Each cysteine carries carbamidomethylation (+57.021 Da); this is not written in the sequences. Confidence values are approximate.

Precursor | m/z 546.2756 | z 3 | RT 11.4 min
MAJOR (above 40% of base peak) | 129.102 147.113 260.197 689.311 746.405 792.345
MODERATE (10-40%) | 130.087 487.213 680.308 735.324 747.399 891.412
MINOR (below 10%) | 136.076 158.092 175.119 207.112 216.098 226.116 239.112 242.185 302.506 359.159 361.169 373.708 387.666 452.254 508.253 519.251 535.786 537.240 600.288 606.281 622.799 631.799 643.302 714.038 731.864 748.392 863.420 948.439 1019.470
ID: SRTSSSEGVGAKDDIK
P(correct): 99%
Other candidates: none in contention
Mods: none
Theoretical neutral mass: 1635.8064 Da
Precursor mass error: -0.9 ppm
Explained intensity: 81%
Bond coverage: 10 of 15
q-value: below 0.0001
Precursor neutral mass: 1635.805 Da
Residues whose order the peaks leave open: S1-S5, K12-D13
Peak labels: b14^2 = 689.311; y1-H2O = 129.102; y2 = 260.197; b8 = 792.345; y1 = 147.113; y7 = 746.405; y1-NH3 = 130.087; b9 = 891.412; b7 = 735.324; b14-H2O^2 = 680.308; b6 = 606.281; b11 = 1019.470; b7-H2O^2 = 359.159; b13^2 = 631.799; a9 = 863.420; b5 = 519.251; y2-H2O = 242.185; y7^2 = 373.708; b13-H2O^2 = 622.799; b10 = 948.439; b8-H2O^2 = 387.666

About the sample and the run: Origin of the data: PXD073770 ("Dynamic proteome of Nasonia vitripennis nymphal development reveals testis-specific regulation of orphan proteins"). Sample source (organism): Nasonia vitripennis. The peptides result from digestion with trypsin. These spectra were measured on Q Exactive HF.